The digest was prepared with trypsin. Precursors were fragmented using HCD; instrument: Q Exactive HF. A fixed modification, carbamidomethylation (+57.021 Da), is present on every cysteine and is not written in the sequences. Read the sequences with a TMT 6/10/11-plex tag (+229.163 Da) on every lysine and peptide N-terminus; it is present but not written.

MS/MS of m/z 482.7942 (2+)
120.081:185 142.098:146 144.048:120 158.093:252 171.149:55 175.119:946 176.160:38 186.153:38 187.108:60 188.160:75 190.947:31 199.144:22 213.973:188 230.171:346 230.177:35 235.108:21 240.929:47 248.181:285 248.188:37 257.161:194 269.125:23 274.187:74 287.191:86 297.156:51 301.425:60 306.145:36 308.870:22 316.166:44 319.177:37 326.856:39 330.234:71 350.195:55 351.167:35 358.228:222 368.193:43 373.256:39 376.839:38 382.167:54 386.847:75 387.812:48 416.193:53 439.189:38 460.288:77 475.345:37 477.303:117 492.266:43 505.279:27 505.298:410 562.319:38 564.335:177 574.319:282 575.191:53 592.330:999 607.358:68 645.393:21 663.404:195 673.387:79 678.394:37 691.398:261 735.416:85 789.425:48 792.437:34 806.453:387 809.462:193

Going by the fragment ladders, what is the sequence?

The precursor is at m/z 482.7942, its charge is 2+, and its neutral mass is 963.574 Da.

y series, C-terminal residue first, counted from water plus a proton (19.018):
y1 175.119: +156.101 = R
y2 274.187: +99.068 = V
y3 373.256: +99.069 = V
y4 460.288: +87.032 = S
y5 607.358: +147.070 = F
y6 678.394: +71.036 = A
What is left from the last y ion to MH+: 286.19 = G with the terminal +229.16

b fragments, read from the N-terminus, starting with one proton (1.007):
b1 287.191: +286.184 = G with the terminal +229.16
b2 358.228: +71.037 = A
b3 505.298: +147.070 = F
b4 592.330: +87.032 = S
b5 691.398: +99.068 = V
The last b ion falls 255.17 short of MH+ minus water, which corresponds to a gap consistent with R + V

The spectrum is assigned to GAFSVVR, calculated mass 963.570 Da.

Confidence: 0.99
Ions assigned:
m/z 120.08: F immonium
m/z 158.09: y1-NH3
m/z 171.15: int(VV-CO)
m/z 175.12: y1
m/z 187.11: int(SV)
m/z 199.14: int(VV)
m/z 230.17: whole tag
m/z 235.11: int(FS)
m/z 257.16: y2-NH3
m/z 274.19: y2
m/z 287.19: b1
m/z 306.15: int(AFS)
m/z 330.23: a2
m/z 358.23: b2
m/z 373.26: y3
m/z 460.29: y4
m/z 477.30: a3
m/z 505.30: b3
m/z 564.34: a4
m/z 574.32: b4-H2O
m/z 592.33: b4
m/z 607.36: y5
m/z 663.40: a5
m/z 673.39: b5-H2O
m/z 678.39: y6
m/z 691.40: b5